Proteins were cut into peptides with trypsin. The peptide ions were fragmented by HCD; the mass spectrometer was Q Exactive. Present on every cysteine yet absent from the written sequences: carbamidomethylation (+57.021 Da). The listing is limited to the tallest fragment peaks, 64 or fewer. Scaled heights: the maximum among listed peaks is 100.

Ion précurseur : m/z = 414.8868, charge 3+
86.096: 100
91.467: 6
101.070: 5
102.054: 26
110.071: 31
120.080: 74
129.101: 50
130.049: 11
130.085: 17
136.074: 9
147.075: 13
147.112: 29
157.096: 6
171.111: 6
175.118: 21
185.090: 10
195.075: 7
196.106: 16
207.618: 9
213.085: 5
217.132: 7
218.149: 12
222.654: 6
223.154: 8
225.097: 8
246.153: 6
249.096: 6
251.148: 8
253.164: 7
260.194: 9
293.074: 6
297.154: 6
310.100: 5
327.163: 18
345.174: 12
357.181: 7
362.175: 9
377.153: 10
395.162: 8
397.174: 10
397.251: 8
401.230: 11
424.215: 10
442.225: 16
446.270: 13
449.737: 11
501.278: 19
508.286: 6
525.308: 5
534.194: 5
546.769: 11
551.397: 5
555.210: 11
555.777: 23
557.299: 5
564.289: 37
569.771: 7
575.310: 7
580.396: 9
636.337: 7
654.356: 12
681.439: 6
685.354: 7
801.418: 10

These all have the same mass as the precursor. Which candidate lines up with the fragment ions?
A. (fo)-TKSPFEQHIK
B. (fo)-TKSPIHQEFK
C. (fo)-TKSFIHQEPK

A
b and y ions with a match: 11 for A, 7 for B and 5 for C.

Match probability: 85%
Annotated peaks: 86.096 (imm. L/I) | 101.070 (imm. Q) | 102.054 (a1) | 110.071 (imm. H) | 120.080 (imm. F) | 129.101 (y1-H2O) | 130.049 (b1) | 130.085 (y1-NH3) | 147.112 (y1) | 157.096 (internal SP-CO) | 185.090 (internal SP) | 223.154 (internal HI-CO) | 251.148 (internal HI) | 260.194 (y2) | 327.163 (b3-H2O) | 345.174 (b3) | 377.153 (internal EQH-H2O) | 395.162 (internal EQH) | 397.251 (y3) | 424.215 (b4-H2O) | 442.225 (b4) | 449.737 (y7^2+) | 508.286 (y4-NH3) | 525.308 (y4) | 557.299 (y9^2+) | 636.337 (y5-H2O) | 654.356 (y5) | 801.418 (y6)